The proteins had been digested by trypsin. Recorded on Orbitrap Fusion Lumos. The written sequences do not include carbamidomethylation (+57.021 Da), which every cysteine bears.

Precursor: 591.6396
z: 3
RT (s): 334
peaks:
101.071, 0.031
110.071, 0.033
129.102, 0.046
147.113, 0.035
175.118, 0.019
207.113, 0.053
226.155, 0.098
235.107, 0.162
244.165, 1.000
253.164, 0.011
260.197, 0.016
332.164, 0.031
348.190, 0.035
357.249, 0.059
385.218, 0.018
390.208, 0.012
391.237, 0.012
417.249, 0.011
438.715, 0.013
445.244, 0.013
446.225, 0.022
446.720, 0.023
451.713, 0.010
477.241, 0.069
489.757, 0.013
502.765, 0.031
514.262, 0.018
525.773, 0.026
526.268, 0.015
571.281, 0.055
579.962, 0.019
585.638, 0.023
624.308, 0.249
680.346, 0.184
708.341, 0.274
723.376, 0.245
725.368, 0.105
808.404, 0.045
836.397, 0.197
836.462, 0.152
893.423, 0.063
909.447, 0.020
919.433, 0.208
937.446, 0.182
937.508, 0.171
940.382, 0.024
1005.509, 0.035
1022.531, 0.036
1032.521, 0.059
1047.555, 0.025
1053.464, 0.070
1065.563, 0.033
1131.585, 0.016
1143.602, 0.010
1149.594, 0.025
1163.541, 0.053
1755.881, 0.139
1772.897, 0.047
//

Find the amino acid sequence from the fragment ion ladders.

The precursor appears at m/z 591.6396 with charge 3+; its neutral mass is 1771.897 Da.

The y ladder begins at 19.018 (water plus a proton) and is read from the C-terminus:
y1 175.118: +156.100 = R
y3 390.208: +215.090 = possibly N + T, or Q + S (order not shown)
y4 477.241: +87.033 = S
y5 624.308: +147.067 = F
y6 723.376: +99.068 = V
y7 836.462: +113.086 = L/I
y8 937.508: +101.046 = T
y9 1065.563: +128.055 = Q
The whole peptide (MH+) lies 707.34 above the last y ion, matching residues not identified by this step

b ladder, read from the N-terminal end, beginning with a proton (1.007):
b 385.218: +384.211 = residues not identified by this step
b 514.262: +129.044 = E
b 571.281: +57.019 = G
b 708.341: +137.060 = H
b 836.397: +128.056 = Q
b 937.446: +101.049 = T
b 1149.594: +212.148 = possibly L/I + V (order not shown)

Reading, N- to C-terminus: [384.211]EGHQTLVFS[215.090]R (unresolved stretches are given as masses). Leu and Ile weigh the same, so both are written L.

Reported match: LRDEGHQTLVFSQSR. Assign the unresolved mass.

384.211 Da is LRD, whose residues add up to 384.212.
215.090 Da is QS, whose residues add up to 215.091.
The peptide's calculated mass is 1771.897 Da.

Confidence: almost certain, 99%
Annotated peaks:
- 175.118: y1
- 390.208: y3
- 477.241: y4
- 624.308: y5
- 723.376: y6
- 836.462: y7
- 937.508: y8
- 1065.563: y9
- 385.218: b3
- 514.262: b4
- 571.281: b5
- 708.341: b6
- 836.397: b7
- 937.446: b8
- 525.773: b9++
- 1149.594: b10
- 1047.555: y9-H2O
- 253.164: b2-NH3
- 919.433: b8-H2O
- 1032.521: b9-H2O
- 1131.585: b10-H2O
- 680.346: a6
- 808.404: a7
- 909.447: a8
- 585.638: precursor-H2O+++
- 1772.897: precursor
- 207.113: internal FS-CO
- 235.107: internal FS
- 101.071: imm Q
- 110.071: imm H